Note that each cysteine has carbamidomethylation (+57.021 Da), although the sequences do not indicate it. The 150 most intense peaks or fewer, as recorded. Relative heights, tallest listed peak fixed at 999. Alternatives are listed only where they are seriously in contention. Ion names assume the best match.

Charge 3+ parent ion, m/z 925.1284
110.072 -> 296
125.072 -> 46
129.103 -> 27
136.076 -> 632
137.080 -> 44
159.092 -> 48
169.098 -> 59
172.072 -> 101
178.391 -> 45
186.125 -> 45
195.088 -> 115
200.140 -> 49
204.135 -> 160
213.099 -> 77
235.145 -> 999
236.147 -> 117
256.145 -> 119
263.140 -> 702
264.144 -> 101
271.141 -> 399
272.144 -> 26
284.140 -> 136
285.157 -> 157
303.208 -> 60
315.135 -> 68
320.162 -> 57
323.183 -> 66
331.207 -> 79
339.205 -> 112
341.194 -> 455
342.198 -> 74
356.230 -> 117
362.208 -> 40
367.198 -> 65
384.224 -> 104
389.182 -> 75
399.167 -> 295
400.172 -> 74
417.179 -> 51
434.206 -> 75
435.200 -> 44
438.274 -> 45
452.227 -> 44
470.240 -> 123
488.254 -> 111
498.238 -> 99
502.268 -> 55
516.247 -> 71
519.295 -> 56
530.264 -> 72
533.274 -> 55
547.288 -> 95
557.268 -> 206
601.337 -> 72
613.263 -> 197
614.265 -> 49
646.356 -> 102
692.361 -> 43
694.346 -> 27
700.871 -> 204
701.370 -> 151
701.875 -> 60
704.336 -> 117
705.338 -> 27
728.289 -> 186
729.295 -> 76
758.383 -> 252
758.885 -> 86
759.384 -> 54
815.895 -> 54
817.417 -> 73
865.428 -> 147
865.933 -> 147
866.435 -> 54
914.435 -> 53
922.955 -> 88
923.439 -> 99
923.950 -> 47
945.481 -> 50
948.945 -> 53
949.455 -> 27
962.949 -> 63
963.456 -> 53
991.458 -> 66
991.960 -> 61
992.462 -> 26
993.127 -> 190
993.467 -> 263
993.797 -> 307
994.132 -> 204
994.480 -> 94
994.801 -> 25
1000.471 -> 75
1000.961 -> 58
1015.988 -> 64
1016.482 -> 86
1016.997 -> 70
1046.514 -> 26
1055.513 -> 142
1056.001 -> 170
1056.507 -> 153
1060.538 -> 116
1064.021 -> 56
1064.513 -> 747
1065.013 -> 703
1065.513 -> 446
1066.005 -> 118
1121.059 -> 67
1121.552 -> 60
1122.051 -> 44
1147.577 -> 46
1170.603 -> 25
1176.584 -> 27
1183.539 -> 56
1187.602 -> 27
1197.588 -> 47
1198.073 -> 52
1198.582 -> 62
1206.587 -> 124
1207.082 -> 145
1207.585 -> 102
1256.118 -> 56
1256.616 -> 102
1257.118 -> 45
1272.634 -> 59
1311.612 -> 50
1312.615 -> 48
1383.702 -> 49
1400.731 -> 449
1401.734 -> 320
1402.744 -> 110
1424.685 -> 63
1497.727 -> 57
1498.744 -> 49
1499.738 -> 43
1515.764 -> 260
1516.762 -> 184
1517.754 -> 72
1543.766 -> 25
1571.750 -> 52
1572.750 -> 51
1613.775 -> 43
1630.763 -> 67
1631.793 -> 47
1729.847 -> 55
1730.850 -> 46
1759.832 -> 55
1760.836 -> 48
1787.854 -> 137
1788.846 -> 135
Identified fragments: imm. H = 110.072, y1-H2O = 129.103, imm. Y = 136.076, imm. Y isotope = 137.080, imm. W = 159.092, internal GN = 172.072, y2-H2O = 186.125, internal HG = 195.088, y2 = 204.135, a2 = 235.145, a2 isotope = 236.147, internal PW-CO = 256.145, b2 = 263.140, b2 isotope = 264.144, internal VGN = 271.141, internal VGN isotope = 272.144, internal PW = 284.140, internal GNL = 285.157, internal YVG = 320.162, y3-H2O = 323.183, y3 = 341.194, y3 isotope = 342.198, b3 = 362.208, internal VGNL = 384.224, internal PWD = 399.167, internal PWD isotope = 400.172, internal YVGN = 434.206, y4-H2O = 452.227, y4 = 470.240, internal PWDV = 498.238, b5-NH3 = 516.247, b5 = 533.274, y5 = 557.268, internal PWDVD = 613.263, internal PWDVD isotope = 614.265, b6 = 646.356, y12-NH3^2+ = 692.361, y12^2+ = 700.871, y12^2+ isotope = 701.370, y12^2+ 2nd isotope = 701.875, y6 = 704.336, y6 isotope = 705.338, internal PWDVDN[Deamidated] = 728.289, internal PWDVDN[Deamidated] isotope = 729.295, y13^2+ = 758.383, y13^2+ isotope = 758.885, y13^2+ 2nd isotope = 759.384, y14^2+ = 815.895, y7 = 817.417, y15^2+ = 865.428, y15^2+ isotope = 865.933, y15^2+ 2nd isotope = 866.435, y16-NH3^2+ = 914.435, y16^2+ = 922.955, y8 = 945.481, y17^2+ = 1015.988, y17^2+ isotope = 1016.482, y18-H2O^2+ = 1055.513, y18-NH3^2+ = 1056.001, y18-NH3^2+ isotope = 1056.507, y18^2+ = 1064.513, y18^2+ isotope = 1065.013, y18^2+ 2nd isotope = 1065.513, y19^2+ = 1121.059, y19^2+ isotope = 1121.552, y19^2+ 2nd isotope = 1122.051, y10 = 1187.602, y21-H2O^2+ = 1197.588, y21-NH3^2+ = 1198.073, y21-NH3^2+ isotope = 1198.582, y21^2+ = 1206.587, y21^2+ isotope = 1207.082, y21^2+ 2nd isotope = 1207.585, y22^2+ = 1256.118, y22^2+ isotope = 1256.616, y22^2+ 2nd isotope = 1257.118, y12-NH3 = 1383.702, y12 = 1400.731, y12 isotope = 1401.734, y12 2nd isotope = 1402.744, y13-H2O = 1497.727, y13 = 1515.764, y13 isotope = 1516.762, y13 2nd isotope = 1517.754, y14-NH3 = 1613.775, y14 = 1630.763, y15 = 1729.847, y15 isotope = 1730.850
Peptide: VYVGNLPWDVDN[Deamidated]GRLEQLFSEHGK, 0.99
Modifications: deamidation on N12
Error: +4.5 ppm
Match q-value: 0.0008

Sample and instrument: Proteolysis was carried out with trypsin. How were the spectra acquired? On Orbitrap Fusion Lumos, using HCD.